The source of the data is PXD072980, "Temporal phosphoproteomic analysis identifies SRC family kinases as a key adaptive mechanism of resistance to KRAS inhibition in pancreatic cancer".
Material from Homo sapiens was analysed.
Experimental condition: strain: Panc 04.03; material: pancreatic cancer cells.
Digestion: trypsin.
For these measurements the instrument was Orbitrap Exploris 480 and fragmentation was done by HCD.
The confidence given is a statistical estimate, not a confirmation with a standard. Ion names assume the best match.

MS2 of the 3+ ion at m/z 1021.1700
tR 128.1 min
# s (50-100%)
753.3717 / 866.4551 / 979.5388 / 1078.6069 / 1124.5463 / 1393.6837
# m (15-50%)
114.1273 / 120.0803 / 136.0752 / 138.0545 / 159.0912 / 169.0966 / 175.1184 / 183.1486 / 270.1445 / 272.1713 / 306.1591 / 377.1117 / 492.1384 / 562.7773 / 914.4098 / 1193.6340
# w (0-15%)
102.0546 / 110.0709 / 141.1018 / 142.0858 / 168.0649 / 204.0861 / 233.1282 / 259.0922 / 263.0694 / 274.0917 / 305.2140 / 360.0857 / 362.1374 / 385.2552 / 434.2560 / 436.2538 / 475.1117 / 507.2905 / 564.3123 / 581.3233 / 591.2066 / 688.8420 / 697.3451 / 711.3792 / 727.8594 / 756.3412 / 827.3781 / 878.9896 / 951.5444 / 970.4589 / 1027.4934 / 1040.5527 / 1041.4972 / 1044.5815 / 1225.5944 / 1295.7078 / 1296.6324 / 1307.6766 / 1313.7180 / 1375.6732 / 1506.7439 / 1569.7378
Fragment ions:
102.0546,imm E
120.0803,imm F
136.0752,imm Y
141.1018,internal PA-CO
169.0966,internal PA
175.1184,y1
263.0694,internal M[+15.9949]D
270.1445,internal PAT
272.1713,y2
305.2140,cleaved tag
362.1374,internal M[+15.9949]DV
377.1117,internal DNM[+15.9949]
385.2552,y3
434.2560,b1
492.1384,internal DNM[+15.9949]D
562.7773,y9^2
581.3233,b2
697.3451,y12^2
753.3717,b4
756.3412,y5
827.3781,y6
866.4551,b5
914.4098,y7
951.5444,a6
979.5388,b6
1027.4934,y8
1078.6069,b7
1124.5463,y9
1193.6340,b8
1225.5944,y10
1296.6324,y11
1307.6766,b9
1375.6732,y12-H2O
1393.6837,y12
1569.7378,b11
Match: [+304.2071]-EFGDLLVDNM[+15.9949]DVPATPLSAY[+79.9663]QIPR
Reliability: 0.99
Mods: a TMTpro tag on the N-terminus, oxidation on M10 and phosphorylation on Y20
Elemental formula: C127[13C]7H211N30[15N]2O45PS
Calculated monoisotopic mass: 3060.4840 Da
Mass error: +1.4 ppm
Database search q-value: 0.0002
Protein match: GRB2-associated-binding protein 2 (GAB2, Q9UQC2)
Residues: 305-328
Organism: Homo sapiens
Neutral mass: 3060.488 Da
Residues the ladder does not order: G3-D4, M10-D11, Y20-Q21